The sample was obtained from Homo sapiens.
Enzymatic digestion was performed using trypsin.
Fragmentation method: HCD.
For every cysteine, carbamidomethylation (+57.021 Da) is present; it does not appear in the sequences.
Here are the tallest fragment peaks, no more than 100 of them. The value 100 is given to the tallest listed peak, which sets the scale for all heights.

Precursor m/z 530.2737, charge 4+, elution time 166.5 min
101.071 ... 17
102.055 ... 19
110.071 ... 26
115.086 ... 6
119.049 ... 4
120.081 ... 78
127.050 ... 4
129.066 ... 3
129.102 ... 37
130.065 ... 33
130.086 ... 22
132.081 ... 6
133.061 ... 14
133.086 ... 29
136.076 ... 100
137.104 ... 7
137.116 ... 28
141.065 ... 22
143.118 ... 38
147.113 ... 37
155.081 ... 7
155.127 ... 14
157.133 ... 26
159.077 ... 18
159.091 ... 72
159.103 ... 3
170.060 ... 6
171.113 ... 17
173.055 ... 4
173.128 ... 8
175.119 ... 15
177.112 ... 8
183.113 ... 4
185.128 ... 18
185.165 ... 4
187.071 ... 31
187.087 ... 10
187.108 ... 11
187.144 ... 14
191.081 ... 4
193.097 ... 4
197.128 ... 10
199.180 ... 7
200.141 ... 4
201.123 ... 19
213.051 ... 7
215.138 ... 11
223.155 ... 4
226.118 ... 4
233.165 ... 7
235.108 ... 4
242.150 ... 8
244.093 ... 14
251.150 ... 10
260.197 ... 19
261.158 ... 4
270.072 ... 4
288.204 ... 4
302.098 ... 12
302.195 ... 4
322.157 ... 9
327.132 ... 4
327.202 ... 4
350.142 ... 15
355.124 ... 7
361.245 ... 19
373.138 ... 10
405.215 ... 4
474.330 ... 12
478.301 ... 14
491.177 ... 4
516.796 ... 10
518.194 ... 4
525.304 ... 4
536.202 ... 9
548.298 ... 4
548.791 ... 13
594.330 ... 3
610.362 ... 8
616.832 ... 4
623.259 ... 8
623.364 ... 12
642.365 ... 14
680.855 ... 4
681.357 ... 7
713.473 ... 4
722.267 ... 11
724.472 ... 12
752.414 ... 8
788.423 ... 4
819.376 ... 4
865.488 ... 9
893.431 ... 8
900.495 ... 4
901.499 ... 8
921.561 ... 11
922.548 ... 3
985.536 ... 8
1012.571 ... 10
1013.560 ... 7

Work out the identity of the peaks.
101.071 = immonium Q, 102.055 = immonium E, 110.071 = immonium H, 129.102 = y1-H2O, 130.086 = y1-NH3, 136.076 = immonium Y, 147.113 = y1, 159.077 = a2, 159.091 = immonium W, 187.071 = b2, 244.093 = b3, 260.197 = y2, 302.098 = internal-DGE, 355.124 = b4-H2O, 361.245 = y3, 373.138 = b4, 474.330 = y4, 518.194 = b5-H2O, 536.202 = b5, 548.298 = y9-H2O^2, 548.791 = y9-NH3^2, 610.362 = y11-CH4SO^2, 642.365 = y11^2, 722.267 = b6, 724.472 = y6, 985.536 = y8

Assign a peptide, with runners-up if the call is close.
ADGEYWLGLQNM[+15.9949]HLLTLK
Confidence in the match: 99%